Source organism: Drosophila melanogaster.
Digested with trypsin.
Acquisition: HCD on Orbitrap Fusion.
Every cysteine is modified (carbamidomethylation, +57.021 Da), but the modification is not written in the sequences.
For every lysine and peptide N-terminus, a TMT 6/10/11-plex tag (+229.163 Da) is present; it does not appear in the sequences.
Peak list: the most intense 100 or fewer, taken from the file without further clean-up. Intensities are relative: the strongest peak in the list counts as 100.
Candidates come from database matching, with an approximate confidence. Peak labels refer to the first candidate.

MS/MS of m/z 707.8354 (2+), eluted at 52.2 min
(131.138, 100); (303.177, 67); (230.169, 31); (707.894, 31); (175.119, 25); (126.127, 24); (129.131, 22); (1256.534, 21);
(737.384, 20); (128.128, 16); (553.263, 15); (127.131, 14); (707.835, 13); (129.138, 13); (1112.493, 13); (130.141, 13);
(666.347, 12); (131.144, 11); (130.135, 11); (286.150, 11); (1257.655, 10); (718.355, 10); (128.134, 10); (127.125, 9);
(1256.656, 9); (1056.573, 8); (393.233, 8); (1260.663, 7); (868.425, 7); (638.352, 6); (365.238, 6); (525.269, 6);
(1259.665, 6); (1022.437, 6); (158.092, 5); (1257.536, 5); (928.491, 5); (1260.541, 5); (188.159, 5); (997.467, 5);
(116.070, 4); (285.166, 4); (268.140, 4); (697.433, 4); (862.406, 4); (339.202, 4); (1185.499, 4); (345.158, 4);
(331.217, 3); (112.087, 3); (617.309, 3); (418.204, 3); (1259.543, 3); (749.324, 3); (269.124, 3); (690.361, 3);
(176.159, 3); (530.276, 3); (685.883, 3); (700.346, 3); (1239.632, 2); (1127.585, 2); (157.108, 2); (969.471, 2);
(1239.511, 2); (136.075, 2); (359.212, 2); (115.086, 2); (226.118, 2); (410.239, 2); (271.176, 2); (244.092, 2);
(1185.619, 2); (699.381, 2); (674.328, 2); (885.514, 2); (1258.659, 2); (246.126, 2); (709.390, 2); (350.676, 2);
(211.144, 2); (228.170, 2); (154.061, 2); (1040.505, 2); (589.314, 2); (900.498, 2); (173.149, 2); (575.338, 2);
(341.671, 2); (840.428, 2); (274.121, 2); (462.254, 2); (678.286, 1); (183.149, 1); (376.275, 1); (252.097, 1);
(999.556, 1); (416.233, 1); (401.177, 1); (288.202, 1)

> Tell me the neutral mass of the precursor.
Neutral mass = 2 × (m/z − 1.00728) = 1413.656 Da.

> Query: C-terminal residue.
Arginine, R.

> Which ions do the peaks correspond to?
175.119 (y1 +R), 303.177 (y2 +Q), 418.204 (y3 +D), 678.286 (y5 +ME), 749.324 (y6 +A), 862.406 (y7 +L), 1022.437 (y8 +C), 393.233 (b1 +Y), 553.263 (b2 +C), 666.347 (b3 +L), 737.384 (b4 +A), 868.425 (b5 +M), 997.467 (b6 +E), 1112.493 (b7 +D), 157.108 (y1-H2O), 158.092 (y1-NH3), 285.166 (y2-H2O), 286.150 (y2-NH3), 401.177 (y3-NH3), 365.238 (a1), 525.269 (a2), 638.352 (a3), 709.390 (a4), 840.428 (a5), 969.471 (a6), 707.835 (precursor^2), 244.092 (int DQ), 246.126 (int CL-CO), 274.121 (int CL), 345.158 (int CLA), 112.087 (imm. R-NH3), 136.075 (imm. Y), 230.169 (whole tag), 126.127 (reporter ion), 127.125 (reporter ion), 127.131 (reporter ion), 128.128 (reporter ion), 128.134 (reporter ion), 129.131 (reporter ion), 129.138 (reporter ion), 130.135 (reporter ion), 130.141 (reporter ion), 131.138 (reporter ion), 131.144 (reporter ion)

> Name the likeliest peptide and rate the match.
1. YCLAMEDQR: 0.99

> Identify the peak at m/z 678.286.
m/z 678.286, ion y5, the last 5 residues (MEDQR), charge 1+.